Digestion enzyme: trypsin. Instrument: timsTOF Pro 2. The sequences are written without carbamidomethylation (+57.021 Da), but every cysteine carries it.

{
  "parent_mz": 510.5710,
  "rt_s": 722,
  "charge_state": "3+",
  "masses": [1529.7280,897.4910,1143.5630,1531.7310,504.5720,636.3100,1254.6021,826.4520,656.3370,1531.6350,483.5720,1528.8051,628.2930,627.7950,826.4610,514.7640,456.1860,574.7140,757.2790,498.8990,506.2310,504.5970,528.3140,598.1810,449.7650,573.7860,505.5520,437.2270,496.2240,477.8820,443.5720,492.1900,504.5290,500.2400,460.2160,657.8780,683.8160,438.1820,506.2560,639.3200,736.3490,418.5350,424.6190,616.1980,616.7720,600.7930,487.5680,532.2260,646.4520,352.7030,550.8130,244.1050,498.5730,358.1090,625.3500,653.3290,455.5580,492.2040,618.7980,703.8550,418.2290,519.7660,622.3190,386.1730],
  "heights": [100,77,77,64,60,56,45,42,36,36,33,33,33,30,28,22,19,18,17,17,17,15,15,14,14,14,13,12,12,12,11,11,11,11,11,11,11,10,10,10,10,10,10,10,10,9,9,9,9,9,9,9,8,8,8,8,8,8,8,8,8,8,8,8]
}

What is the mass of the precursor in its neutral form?
Neutral mass = 3 × (m/z − 1.00728) = 1528.691 Da.

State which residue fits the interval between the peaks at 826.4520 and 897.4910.
The residue matching the gap of 71.0390 is alanine (A), residue mass 71.0371.

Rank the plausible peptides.
1) EEQDMAAVESHKR	0.99

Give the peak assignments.
897.4910 y8
1143.5630 y10
504.5720 p-18^3
636.3100 y11^2
1254.6021 y11-17
826.4520 y7
656.3370 y5
628.2930 y11-17^2 13C
627.7950 y11-17^2
514.7640 y9^2
757.2790 b7-18
506.2560 y9-17^2
639.3200 y5-17
616.1980 b5-17